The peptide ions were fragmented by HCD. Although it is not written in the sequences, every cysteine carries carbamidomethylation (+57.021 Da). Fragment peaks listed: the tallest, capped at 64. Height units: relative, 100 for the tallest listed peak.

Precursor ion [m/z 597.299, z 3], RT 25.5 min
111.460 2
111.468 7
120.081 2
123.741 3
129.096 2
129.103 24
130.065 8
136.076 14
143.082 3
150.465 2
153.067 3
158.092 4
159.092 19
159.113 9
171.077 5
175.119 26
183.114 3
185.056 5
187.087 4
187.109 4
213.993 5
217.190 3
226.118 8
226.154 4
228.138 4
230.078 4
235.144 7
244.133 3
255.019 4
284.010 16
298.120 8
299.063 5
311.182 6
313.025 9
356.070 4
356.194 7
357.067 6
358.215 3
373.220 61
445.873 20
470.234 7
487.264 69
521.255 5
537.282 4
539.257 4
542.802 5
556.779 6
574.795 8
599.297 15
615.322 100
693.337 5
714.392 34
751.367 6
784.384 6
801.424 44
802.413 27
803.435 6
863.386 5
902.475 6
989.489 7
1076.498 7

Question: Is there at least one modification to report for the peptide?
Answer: No, there is none to report.

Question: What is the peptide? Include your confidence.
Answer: KKEWNDSTSVQNPTR
Confidence: very high, 99%

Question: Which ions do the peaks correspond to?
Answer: 129.103 = b2^2+; 158.092 = y1-17; 159.092 = immonium W; 159.113 = int. SV-28; 175.119 = y1; 187.109 = int. SV; 230.078 = int. ND; 244.133 = y4^2+; 356.194 = y3-17; 373.220 = y3; 470.234 = y4-17; 487.264 = y4; 615.322 = y5; 714.392 = y6; 801.424 = y7; 902.475 = y8; 1076.498 = b9

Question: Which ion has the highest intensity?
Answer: The m/z 615.322 peak is y5, meaning the last 5 residues (QNPTR), charge 1+.

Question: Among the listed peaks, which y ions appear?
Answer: y1, y3, y4, y5, y6, y7 and y8.